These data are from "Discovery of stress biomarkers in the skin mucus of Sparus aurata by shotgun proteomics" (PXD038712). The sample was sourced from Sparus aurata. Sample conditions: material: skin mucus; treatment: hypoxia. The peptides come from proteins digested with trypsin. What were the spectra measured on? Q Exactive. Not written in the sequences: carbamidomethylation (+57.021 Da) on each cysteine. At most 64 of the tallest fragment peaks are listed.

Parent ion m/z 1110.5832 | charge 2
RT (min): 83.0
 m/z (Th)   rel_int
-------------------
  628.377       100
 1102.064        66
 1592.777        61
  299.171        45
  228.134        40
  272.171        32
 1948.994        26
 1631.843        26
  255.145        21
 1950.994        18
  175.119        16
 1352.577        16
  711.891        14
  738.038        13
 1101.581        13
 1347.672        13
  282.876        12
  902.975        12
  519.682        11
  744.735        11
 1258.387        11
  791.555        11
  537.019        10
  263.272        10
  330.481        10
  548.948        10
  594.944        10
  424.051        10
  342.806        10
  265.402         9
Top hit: NLALCPENQAPLRDSGVIPR (0.90)
Modifications: only the fixed ones
Precursor error: +1.7 ppm
Organism: Sparus aurata
Precursor neutral mass: 2219.152 Da
Order taken from the database: N1-L2, L4-E7, N8-D14, S15-I18
Interpreted peaks:
175.119 → y1
228.134 → b2
255.145 → y2-NH3
272.171 → y2
299.171 → b3
628.377 → y6
711.891 → y13^2
1101.581 → precursor-H2O^2
1102.064 → precursor-NH3^2
1592.777 → b14
1631.843 → y15-NH3
1948.994 → b18